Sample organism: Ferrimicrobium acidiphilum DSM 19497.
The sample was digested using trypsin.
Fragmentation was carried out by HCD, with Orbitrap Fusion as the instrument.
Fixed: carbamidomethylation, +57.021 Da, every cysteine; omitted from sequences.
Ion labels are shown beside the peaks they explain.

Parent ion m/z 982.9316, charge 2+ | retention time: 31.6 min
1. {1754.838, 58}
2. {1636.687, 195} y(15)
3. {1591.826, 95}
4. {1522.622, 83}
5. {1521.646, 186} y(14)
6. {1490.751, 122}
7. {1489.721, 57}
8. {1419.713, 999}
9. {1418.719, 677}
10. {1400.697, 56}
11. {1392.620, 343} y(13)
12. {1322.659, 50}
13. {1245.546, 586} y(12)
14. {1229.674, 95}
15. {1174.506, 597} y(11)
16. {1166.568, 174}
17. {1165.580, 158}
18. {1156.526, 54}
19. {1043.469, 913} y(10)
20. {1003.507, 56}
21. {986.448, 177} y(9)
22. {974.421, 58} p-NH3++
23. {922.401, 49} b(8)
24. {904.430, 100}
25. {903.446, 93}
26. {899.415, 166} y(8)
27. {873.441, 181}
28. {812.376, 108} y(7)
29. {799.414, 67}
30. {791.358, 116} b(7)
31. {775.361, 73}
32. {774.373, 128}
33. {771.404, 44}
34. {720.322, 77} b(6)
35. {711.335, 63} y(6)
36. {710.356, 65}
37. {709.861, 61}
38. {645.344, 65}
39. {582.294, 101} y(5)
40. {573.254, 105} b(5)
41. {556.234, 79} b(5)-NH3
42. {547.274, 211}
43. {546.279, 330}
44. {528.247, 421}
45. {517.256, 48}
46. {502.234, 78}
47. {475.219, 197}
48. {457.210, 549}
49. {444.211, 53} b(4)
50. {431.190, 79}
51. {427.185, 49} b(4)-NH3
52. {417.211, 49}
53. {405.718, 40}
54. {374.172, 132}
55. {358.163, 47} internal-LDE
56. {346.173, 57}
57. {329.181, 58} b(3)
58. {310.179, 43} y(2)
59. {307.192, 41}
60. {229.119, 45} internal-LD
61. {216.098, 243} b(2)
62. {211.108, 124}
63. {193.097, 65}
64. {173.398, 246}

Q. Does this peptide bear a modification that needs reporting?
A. No modification to report.

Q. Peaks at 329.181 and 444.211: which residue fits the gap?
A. The interval measures 115.030 and matches aspartate (D), residue mass 115.027.

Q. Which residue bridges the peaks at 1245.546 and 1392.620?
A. They sit 147.074 apart, and that matches phenylalanine (F) (residue mass 147.068).

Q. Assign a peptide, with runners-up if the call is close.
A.
- TNLDEFAMGSSTENSAYK, secure, 99%